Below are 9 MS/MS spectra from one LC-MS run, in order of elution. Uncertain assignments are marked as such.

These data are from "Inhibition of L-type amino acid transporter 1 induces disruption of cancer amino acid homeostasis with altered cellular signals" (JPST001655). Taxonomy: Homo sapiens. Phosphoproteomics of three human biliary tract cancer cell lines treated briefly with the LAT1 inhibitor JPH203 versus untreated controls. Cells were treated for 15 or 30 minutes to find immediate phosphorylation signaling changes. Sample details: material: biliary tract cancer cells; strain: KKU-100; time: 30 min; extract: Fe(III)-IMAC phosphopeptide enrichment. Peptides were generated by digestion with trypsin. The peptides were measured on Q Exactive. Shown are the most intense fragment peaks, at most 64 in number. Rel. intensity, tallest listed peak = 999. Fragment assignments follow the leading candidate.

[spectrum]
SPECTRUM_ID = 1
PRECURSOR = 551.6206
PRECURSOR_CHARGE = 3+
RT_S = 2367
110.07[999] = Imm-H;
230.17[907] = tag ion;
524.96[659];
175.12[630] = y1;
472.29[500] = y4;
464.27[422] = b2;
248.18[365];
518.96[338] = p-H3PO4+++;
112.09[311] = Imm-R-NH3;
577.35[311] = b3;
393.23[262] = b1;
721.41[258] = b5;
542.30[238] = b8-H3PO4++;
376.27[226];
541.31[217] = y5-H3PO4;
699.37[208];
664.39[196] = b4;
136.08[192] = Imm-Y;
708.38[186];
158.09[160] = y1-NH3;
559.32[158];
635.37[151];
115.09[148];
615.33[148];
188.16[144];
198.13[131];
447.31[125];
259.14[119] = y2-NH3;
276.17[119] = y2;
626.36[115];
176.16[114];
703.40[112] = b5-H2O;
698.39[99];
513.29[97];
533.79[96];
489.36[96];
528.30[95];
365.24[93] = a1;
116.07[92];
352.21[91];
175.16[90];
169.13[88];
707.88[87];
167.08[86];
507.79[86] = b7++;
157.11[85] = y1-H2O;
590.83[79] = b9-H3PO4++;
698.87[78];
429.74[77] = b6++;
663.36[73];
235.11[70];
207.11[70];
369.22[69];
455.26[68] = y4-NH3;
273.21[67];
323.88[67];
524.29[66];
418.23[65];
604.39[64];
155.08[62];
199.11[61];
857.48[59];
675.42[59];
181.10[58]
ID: (tmt)-YALSGHRS(ph)PVTR (99%)
Precursor mass error: +0.1 ppm

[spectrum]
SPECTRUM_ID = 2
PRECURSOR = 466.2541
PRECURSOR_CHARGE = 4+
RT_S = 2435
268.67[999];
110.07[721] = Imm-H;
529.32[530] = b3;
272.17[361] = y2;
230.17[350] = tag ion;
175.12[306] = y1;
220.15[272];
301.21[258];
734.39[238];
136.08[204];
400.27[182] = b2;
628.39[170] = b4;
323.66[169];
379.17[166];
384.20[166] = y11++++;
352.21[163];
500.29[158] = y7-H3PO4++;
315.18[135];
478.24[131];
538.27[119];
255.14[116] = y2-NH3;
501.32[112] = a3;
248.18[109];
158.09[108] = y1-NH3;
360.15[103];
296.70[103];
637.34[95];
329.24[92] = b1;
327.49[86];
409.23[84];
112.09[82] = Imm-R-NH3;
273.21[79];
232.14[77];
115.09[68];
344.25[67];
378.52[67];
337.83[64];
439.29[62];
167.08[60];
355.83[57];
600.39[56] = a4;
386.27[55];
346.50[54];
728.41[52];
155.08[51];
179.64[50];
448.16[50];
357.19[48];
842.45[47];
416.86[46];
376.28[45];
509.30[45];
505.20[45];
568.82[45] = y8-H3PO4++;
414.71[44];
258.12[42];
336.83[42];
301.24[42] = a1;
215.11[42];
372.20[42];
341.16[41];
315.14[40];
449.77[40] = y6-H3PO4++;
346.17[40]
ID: (tmt)-VAEVHTAK(tmt)ES(ph)PR (95%)
Precursor mass error: +0.4 ppm

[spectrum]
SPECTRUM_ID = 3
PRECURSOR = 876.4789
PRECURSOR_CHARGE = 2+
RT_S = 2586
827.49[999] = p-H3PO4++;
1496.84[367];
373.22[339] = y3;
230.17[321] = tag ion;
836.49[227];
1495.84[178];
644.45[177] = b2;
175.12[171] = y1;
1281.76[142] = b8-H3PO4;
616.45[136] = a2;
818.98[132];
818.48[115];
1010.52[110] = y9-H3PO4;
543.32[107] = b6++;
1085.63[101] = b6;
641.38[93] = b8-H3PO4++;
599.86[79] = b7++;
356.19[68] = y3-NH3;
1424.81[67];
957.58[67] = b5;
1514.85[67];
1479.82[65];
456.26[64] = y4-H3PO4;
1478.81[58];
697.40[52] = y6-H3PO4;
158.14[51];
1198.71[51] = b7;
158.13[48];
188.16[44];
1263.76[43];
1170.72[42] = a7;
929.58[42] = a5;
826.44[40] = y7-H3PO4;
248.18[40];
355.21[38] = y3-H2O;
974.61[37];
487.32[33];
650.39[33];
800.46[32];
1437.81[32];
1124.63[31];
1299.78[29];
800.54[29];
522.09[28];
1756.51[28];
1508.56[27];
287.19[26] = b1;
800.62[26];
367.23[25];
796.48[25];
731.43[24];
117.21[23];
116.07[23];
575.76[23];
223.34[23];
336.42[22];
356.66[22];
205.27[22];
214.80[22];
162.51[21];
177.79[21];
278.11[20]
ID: (tmt)-GK(tmt)PSEQLT(ph)PTR (99%)
Precursor mass error: +2.7 ppm

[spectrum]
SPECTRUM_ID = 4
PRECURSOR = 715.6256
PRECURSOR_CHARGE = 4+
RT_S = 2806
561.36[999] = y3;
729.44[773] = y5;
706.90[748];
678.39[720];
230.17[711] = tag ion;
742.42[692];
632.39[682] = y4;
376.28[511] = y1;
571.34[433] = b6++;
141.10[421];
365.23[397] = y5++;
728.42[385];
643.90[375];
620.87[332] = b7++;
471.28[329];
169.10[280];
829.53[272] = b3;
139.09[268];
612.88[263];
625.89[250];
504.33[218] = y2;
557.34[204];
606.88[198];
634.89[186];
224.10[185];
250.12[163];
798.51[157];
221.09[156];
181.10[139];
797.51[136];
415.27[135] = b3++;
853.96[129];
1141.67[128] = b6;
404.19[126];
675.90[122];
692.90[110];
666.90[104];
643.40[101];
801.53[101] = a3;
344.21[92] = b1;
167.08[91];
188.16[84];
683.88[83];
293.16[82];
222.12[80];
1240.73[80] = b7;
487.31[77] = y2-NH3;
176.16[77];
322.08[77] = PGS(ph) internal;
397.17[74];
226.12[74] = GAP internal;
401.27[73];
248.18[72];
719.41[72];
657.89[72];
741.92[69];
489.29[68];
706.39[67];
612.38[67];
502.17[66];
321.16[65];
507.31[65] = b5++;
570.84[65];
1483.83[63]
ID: (tmt)-NQK(tmt)PSQVNGAPGS(ph)PTEPAGQK(tmt) (75%); alternatively (tmt)-NQK(tmt)PSQVNGAPGSPT(ph)EPAGQK(tmt) (15%)

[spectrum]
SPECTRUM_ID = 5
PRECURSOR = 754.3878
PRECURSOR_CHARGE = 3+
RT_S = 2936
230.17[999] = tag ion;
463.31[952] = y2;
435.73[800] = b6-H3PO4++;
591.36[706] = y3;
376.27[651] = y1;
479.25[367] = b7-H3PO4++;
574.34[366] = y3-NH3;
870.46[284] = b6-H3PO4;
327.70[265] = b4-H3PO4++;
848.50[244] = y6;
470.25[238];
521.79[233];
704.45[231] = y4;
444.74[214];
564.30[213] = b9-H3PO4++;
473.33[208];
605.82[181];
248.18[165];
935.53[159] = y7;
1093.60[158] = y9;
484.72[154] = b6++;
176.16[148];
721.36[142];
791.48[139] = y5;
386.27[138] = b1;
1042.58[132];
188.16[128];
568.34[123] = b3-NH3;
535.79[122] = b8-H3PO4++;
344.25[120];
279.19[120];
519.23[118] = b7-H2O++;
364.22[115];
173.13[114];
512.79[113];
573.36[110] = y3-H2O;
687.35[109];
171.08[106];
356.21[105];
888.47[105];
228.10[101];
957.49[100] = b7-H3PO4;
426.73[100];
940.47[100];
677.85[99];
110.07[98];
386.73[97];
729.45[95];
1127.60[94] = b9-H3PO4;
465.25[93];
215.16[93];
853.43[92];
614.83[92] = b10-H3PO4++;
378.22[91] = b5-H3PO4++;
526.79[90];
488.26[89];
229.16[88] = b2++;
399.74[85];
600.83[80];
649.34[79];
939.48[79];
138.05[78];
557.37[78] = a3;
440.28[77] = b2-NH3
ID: (tmt)-RAQS(ph)TDSLGTSGSLQSK(tmt) (95%)
Precursor mass error: -2.2 ppm

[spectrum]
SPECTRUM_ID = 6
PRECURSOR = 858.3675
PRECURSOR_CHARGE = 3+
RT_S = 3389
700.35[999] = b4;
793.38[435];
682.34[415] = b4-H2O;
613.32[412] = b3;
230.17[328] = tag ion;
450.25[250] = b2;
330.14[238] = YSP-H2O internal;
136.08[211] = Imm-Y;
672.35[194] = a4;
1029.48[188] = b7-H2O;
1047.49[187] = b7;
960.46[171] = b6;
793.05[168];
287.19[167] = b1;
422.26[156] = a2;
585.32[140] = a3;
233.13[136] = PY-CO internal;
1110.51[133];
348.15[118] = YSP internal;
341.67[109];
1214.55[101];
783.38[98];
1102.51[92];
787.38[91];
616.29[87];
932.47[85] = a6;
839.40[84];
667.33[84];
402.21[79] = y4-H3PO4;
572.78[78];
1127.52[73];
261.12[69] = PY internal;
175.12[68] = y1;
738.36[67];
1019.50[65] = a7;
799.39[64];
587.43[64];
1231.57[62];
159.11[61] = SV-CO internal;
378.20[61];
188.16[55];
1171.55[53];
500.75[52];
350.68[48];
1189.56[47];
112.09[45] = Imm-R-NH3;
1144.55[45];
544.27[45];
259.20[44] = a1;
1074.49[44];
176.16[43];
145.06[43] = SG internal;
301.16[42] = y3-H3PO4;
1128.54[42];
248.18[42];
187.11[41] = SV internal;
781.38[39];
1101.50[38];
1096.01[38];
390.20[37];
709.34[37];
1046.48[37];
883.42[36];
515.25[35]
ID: (tmt)-GYYSPYSVSGSGSTAGS(ph)RTGS(ph)R (15%); alternatively (tmt)-GYYSPYSVS(ph)GSGSTAGSRTGS(ph)R (15%); alternatively (tmt)-GYYSPYSVSGSGS(ph)TAGSRTGS(ph)R (15%); alternatively (tmt)-GYYSPYSVSGS(ph)GSTAGSRTGS(ph)R (10%)

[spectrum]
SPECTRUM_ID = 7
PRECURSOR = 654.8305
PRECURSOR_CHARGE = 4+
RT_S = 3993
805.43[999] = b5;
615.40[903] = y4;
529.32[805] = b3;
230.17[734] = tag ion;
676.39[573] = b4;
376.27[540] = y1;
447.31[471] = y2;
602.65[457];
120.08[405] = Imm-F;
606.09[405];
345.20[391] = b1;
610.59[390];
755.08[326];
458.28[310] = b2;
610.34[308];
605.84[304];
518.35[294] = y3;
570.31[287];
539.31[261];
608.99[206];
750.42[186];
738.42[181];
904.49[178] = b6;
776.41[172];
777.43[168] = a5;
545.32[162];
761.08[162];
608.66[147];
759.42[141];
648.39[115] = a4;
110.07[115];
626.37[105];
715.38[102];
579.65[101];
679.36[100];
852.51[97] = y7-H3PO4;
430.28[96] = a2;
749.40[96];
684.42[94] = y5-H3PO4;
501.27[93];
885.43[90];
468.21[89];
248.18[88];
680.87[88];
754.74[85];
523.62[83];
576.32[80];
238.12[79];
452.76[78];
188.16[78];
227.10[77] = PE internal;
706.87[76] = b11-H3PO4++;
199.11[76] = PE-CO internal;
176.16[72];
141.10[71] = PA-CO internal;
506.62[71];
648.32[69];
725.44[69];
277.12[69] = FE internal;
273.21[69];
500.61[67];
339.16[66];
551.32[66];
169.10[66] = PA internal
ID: (tmt)-DLAFEVPERGS(ph)RPAS(ph)PAAK(tmt) (99%)
Precursor mass error: +0.5 ppm

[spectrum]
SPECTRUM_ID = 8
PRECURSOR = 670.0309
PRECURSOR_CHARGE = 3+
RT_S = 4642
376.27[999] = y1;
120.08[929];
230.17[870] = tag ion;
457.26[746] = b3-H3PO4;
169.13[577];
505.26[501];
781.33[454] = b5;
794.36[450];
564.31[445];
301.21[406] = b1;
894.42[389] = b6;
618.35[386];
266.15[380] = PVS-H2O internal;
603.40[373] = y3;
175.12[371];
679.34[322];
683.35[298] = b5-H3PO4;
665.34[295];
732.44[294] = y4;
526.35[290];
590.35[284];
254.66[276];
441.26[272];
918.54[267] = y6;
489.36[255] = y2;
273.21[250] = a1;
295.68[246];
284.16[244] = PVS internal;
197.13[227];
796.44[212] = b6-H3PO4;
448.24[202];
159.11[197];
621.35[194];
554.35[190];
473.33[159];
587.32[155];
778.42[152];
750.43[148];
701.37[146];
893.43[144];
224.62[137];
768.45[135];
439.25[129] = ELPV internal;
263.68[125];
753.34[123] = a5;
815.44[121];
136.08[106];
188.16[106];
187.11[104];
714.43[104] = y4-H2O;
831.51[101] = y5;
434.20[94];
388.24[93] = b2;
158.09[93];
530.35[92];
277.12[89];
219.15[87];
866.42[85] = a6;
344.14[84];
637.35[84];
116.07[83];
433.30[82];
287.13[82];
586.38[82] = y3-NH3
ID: (tmt)-ASS(ph)PELPVSVENIK(tmt) (98%)
Precursor mass error: +0.7 ppm

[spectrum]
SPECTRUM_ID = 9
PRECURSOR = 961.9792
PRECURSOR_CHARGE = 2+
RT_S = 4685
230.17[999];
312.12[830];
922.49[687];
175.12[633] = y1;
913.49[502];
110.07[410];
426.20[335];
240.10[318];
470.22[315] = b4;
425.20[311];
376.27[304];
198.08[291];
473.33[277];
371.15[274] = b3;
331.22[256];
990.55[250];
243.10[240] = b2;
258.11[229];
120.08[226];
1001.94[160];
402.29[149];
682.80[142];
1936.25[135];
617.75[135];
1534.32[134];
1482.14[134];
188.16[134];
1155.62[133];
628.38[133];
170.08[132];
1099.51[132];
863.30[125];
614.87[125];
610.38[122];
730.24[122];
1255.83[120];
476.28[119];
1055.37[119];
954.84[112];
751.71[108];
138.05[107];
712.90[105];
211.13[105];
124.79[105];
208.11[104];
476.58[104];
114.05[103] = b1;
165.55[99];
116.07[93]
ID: (ac)-AEQVALS(ph)RTQVC(cam)GILR (45%); alternatively (ac)-AEQVALSRT(ph)QVC(cam)GILR (40%)